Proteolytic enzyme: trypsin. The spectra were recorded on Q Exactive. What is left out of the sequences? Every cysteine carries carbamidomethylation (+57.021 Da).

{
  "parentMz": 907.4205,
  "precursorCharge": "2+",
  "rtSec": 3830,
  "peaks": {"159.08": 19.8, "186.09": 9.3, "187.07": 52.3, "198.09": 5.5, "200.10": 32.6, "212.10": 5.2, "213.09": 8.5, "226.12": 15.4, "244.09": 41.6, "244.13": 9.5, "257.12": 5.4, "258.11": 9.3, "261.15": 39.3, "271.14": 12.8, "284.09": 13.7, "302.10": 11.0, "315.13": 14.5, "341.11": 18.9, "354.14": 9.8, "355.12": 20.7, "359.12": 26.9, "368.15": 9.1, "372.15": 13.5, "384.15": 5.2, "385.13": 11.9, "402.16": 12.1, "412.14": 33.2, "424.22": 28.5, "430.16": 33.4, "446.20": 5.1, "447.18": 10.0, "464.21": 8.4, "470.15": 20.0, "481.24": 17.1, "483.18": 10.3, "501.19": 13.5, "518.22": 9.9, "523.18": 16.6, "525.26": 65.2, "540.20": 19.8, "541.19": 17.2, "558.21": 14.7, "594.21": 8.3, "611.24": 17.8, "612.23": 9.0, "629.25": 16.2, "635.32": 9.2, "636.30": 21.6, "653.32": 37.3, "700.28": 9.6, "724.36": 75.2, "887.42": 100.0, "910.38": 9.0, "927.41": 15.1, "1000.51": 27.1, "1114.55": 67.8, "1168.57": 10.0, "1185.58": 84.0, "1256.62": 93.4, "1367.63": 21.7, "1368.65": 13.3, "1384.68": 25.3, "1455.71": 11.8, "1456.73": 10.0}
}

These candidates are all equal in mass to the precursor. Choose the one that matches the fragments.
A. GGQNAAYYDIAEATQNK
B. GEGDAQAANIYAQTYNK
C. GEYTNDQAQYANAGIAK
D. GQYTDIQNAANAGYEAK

B, GEGDAQAANIYAQTYNK. Number of matched b and y ions: 1 for A, 20 for B, 1 for C and 1 for D.

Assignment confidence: 0.99
Peaks accounted for:
  887.42 y7
  1256.62 y11
  1185.58 y10
  724.36 y6
  1114.55 y9
  525.26 y4
  187.07 b2
  244.09 b3
  261.15 y2
  653.32 y5
  430.16 b5
  412.14 b5-H2O
  200.10 int. AQ
  424.22 y3
  1000.51 y8
  359.12 b4
  1384.68 y12
  636.30 y5-NH3
  159.08 a2
  540.20 b6-H2O
  341.11 b4-H2O
  611.24 b7-H2O
  541.19 b6-NH3
  629.25 b7
  927.41 b10
  558.21 b6
  315.13 int. DAQ
  284.09 int. EGD-H2O
  372.15 int. GDAQ
  271.14 int. AQA
  402.16 a5
  1455.71 y13
  302.10 int. EGD
  1168.57 y10-NH3
  700.28 b8
  244.13 y2-NH3
  186.09 int. AN
  635.32 y5-H2O
  612.23 b7-NH3
  910.38 b10-NH3
  464.21 int. YAQT
  257.12 int. AAN